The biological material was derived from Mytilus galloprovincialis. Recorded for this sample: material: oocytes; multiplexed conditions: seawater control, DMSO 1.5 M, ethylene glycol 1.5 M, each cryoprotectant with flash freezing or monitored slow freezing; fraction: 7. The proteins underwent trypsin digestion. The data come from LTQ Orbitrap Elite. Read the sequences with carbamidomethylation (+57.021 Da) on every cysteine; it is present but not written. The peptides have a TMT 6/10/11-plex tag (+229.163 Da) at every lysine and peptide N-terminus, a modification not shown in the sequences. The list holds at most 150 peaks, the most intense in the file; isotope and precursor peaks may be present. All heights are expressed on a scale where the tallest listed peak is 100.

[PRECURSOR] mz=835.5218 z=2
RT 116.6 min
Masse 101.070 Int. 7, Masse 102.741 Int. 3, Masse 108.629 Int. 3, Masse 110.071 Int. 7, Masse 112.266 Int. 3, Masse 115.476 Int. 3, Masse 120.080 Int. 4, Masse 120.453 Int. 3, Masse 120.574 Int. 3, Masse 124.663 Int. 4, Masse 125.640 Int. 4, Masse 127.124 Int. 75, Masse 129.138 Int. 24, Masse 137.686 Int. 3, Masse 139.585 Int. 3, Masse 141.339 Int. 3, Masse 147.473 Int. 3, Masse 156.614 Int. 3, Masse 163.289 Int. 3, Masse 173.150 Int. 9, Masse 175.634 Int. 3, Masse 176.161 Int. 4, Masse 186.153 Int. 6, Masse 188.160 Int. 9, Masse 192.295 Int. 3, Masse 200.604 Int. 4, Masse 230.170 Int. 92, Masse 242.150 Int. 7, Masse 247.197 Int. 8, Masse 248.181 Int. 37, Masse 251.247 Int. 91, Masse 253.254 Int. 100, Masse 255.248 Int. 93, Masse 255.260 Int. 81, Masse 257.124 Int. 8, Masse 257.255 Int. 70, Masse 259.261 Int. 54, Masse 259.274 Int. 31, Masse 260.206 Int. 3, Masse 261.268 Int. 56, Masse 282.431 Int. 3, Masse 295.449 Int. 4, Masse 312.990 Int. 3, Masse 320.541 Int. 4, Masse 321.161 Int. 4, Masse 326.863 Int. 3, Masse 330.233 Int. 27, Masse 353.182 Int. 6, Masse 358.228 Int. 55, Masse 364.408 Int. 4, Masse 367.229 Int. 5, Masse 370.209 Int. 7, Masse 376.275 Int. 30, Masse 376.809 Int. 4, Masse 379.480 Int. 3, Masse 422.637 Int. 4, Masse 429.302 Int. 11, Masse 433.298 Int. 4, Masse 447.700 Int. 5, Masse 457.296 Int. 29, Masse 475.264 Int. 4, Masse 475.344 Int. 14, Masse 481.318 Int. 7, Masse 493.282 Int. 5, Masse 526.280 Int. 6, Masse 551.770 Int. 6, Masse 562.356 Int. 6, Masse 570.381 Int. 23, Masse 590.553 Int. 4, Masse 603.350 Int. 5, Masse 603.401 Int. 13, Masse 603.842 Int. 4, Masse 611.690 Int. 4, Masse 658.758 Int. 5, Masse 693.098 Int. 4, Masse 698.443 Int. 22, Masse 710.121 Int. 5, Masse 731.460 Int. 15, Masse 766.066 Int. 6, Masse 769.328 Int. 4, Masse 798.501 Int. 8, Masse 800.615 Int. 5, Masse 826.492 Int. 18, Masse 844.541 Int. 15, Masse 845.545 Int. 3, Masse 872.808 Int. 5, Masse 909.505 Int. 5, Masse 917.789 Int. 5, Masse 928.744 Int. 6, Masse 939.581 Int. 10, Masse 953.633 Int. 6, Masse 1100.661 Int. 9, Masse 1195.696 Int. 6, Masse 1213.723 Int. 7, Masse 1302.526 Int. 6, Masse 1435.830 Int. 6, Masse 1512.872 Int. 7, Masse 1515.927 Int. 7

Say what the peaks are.
101.07 immonium Q; 127.12 reporter; 129.14 reporter; 230.17 cleaved tag; 330.23 a(1); 358.23 b(1); 370.21 int LQQ; 376.28 y(1); 429.30 a(2); 457.30 b(2); 475.34 y(2); 570.38 b(3); 603.40 y(3); 698.44 b(4); 731.46 y(4); 798.50 a(5); 826.49 b(5); 844.54 y(5); 845.55 y(5) iso1; 939.58 b(6); 1100.66 y(7); 1195.70 b(8)

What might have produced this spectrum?
QVLQQLQQVK (very strong)

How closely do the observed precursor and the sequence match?
The calculated m/z is 835.5219, so the error is -0.1 ppm.

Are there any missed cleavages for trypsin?
Zero.

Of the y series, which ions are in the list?
y1, y2, y3, y4, y5 and y7.